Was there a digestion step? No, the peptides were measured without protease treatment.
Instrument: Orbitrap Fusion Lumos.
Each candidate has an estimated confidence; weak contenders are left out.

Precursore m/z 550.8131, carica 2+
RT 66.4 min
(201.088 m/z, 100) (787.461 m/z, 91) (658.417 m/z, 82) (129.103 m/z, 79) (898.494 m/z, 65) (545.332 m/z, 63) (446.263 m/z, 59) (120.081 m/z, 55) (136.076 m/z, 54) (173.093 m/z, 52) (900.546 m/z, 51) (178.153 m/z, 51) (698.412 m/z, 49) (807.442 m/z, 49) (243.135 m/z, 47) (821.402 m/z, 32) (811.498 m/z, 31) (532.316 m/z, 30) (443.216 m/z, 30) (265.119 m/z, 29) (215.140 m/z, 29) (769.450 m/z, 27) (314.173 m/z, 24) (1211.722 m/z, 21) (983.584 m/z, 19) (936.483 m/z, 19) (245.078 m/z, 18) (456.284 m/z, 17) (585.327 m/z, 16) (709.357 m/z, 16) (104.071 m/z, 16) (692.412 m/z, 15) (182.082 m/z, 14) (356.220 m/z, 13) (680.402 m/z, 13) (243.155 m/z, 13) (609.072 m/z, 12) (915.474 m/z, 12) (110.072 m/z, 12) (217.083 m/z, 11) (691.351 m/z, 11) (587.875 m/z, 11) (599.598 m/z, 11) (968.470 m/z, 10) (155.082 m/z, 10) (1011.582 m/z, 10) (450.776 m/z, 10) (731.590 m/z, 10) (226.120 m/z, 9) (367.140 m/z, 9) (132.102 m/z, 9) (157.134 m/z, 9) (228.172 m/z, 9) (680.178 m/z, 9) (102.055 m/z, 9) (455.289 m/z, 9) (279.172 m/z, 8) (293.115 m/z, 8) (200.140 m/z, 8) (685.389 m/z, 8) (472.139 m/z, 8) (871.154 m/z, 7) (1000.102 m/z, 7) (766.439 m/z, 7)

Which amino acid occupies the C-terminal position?
Alanine, written A.

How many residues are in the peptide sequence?
Length: 10 residues.

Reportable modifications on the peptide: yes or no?
No modifications to list.

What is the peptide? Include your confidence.
AEIEIVKDLA (near certain)

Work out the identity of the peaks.
- Imm-E, 102.055
- a2, 173.093
- b2, 201.088
- internal EI-CO, 215.140
- internal VK, 228.172
- internal EI, 243.135
- b3, 314.173
- internal IEI, 356.220
- b4, 443.216
- y4, 446.263
- y8^2, 450.776
- internal IEIV, 455.289
- internal IVKD, 456.284
- y5, 545.332
- y6, 658.417
- b7-NH3, 766.439
- y7-H2O, 769.450
- y7, 787.461
- b8, 898.494
- y8, 900.546
- a9, 983.584
- b9, 1011.582

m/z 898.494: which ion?
The signal at m/z 898.494 is annotated b8: the first 8 residues (AEIEIVKD), charge 1+.